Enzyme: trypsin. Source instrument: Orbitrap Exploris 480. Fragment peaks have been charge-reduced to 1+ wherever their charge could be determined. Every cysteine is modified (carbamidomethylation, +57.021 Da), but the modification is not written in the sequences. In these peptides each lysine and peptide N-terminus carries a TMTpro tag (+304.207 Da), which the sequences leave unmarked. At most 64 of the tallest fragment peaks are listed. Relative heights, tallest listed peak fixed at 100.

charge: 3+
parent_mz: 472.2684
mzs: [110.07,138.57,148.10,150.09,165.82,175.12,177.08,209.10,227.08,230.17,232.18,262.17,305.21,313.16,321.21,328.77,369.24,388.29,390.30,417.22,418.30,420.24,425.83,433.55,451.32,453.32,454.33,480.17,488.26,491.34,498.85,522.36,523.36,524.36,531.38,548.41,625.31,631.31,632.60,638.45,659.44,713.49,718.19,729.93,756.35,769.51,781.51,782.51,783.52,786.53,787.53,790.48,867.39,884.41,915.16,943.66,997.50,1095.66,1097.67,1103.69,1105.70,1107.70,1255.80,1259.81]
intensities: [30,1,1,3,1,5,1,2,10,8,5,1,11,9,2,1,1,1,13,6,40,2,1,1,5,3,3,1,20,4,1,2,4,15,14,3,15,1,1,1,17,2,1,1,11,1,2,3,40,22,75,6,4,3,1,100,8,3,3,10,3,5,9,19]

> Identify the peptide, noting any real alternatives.
ILQMHANQR, near certain, 99%

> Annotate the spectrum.
418.30 b(1); 110.07 imm. H; 488.26 y(4); 659.44 b(3); 625.31 y(5); 531.38 b(2); 390.30 a(1); 756.35 y(6); 305.21 intact tag; 313.16 y(5)++; 997.50 y(8); 417.22 y(3); 790.48 b(4); 175.12 y(1); 867.39 y(7)-NH3; 884.41 y(7)

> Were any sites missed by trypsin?
None present.

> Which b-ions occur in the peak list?
b1, b2, b3 and b4.